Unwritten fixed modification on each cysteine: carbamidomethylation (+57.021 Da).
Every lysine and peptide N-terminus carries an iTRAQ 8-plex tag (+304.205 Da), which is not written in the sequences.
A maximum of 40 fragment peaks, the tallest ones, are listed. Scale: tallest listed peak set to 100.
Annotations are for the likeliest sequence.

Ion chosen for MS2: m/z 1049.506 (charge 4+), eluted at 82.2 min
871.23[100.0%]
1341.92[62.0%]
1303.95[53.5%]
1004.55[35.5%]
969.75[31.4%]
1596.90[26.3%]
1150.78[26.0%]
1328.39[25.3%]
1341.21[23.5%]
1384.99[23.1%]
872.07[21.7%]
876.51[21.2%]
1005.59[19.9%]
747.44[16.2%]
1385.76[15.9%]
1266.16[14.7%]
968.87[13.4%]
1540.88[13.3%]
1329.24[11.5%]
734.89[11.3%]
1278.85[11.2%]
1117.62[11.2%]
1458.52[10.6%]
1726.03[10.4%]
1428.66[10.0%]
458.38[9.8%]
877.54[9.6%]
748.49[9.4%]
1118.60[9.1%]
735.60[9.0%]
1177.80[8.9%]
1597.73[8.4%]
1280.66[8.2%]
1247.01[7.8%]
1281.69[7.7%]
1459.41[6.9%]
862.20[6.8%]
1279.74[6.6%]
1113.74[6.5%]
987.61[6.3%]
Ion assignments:
458.38 → y4
734.89 → b11++
747.44 → y6
748.49 → y6 isotope
862.20 → b14-H2O++
871.23 → b14++
876.51 → y7
877.54 → y7 isotope
987.61 → y8-NH3
1004.55 → y8
1005.59 → y8 isotope
1117.62 → y9
1118.60 → y9 isotope
1177.80 → b19++
1278.85 → b21++
1280.66 → y10
1281.69 → y10 isotope
1328.39 → b22++
1384.99 → b23++
1428.66 → y24++
1458.52 → b24++
1540.88 → y12
Candidate: NTLQADAAHLESGQPVQCESDVIM[Oxidation]YIQECEGLIR (fairly confident, 90%)
PTMs: oxidation on M24
Theoretical neutral mass: 4193.9974 Da
Share of listed intensity explained: 52%
Cleavages seen: 13 of 33
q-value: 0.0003

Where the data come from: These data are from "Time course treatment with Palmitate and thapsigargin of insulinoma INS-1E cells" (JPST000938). Taxon: Rattus rattus. Cleaved with trypsin. Measured on LTQ Orbitrap Velos (CID). The fragment scans are low resolution (about ±0.5 m/z).